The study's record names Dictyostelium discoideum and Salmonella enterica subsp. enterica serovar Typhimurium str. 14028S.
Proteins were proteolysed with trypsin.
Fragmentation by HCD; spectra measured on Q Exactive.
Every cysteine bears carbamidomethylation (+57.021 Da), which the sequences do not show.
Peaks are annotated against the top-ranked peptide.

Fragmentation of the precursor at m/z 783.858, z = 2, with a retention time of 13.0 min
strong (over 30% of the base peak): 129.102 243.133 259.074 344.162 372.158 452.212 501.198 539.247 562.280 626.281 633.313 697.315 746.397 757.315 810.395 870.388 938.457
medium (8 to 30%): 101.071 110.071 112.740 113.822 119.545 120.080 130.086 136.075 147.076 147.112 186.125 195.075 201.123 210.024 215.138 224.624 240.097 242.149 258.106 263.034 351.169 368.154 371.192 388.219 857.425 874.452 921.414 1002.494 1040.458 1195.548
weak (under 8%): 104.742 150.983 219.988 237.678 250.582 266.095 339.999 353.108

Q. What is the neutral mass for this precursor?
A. The expression (m/z − 1.00728) × 2 evaluates to 1565.701 Da.

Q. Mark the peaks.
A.
147.11 y1+ +K
351.17 y3+ +GM(ox)
452.21 y4+ +T
539.25 y5+ +S
626.28 y6+ +S
697.32 y7+ +A
810.40 y8+ +L
938.46 y9+ +Q
1195.55 y11+ +EQ
259.07 b2+ +(pyro)-QM(ox)
372.16 b3+ +I
501.20 b4+ +E
757.32 b6+ +QQ
129.10 y1-H2O+
130.09 y1-NH3+
388.22 y4-CH4SO+
562.28 y6-CH4SO+
633.31 y7-CH4SO+
746.40 y8-CH4SO+
195.08 b2-CH4SO+
344.16 a3+
215.14 internal IE-CO
240.10 internal EQ-H2O
242.15 internal QL
243.13 internal IE
258.11 internal EQ
371.19 internal IEQ
101.07 Imm-Q

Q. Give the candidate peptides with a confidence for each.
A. (pyro)-QM(ox)IEQQLASSTGM(ox)K (0.99)

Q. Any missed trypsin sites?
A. None.